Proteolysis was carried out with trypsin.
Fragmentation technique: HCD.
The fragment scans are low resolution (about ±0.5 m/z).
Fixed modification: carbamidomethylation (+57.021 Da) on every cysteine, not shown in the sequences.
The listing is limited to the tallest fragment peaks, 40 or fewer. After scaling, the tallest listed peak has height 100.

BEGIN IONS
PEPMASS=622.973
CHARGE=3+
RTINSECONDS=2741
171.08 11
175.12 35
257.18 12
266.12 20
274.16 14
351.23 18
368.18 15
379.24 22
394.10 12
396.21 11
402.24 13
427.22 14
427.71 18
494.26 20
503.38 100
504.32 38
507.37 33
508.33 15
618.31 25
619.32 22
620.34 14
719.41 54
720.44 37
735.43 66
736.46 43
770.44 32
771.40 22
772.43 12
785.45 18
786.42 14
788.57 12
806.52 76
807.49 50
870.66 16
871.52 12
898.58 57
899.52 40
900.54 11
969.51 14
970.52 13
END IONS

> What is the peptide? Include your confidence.
LGAHQLDYYSTDTQVR (0.99)

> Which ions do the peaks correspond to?
175.12 y1, 274.16 y2, 402.24 y3, 503.38 y4, 618.31 y5, 719.41 y6, 806.52 y7, 969.51 y8, 171.08 b2, 379.24 b4, 507.37 b5, 735.43 b7, 368.18 b7 2+, 898.58 b8, 257.18 y2-NH3, 351.23 a4, 504.32 y4 isotope, 508.33 b5 isotope, 807.49 y7 isotope, 899.52 b8 isotope

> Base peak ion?
The peak at m/z 503.38 is assigned to y4, which represents the last 4 residues (TQVR), charge 1+.

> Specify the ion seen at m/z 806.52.
m/z 806.52 is labelled y7, which refers to the last 7 residues (STDTQVR), charge 1+.

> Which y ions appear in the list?
y1, y2, y3, y4, y5, y6, y7 and y8.